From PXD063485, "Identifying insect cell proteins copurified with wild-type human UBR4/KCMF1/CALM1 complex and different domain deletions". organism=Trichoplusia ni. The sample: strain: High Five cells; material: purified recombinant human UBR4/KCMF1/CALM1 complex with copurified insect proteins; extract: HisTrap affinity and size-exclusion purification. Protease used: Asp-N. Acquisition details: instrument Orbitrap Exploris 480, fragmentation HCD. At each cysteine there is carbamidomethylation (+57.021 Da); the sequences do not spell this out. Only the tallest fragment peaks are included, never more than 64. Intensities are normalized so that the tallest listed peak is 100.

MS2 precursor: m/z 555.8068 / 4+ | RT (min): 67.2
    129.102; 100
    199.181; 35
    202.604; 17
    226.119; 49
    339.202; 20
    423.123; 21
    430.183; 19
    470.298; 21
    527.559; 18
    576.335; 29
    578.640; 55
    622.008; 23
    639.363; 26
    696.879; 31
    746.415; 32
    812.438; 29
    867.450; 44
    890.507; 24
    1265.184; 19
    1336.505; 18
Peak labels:
- 576.335: y5
- 639.363: y11(2+)
- 696.879: y12(2+)
- 746.415: y13(2+)
- 622.008: y16(3+)
- 470.298: b4
- 129.102: y1-18
- 867.450: y15-17(2+)
- 226.119: b2-18
- 339.202: b3-18
Potential peptides:
- DKLLQMVDKMKGEKSQLTK (high, 90%)
Modified residues: none
Theoretical neutral mass: 2219.2018 Da
Matched intensity: 60%
Bonds covered: 6 of 18
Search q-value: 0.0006
From protein: Bromodomain-containing protein DDB_G0270170-like isoform X1 (LOC113495553, A0A7E5VPM1)
Organism: Trichoplusia ni
Observed mass: 2219.198 Da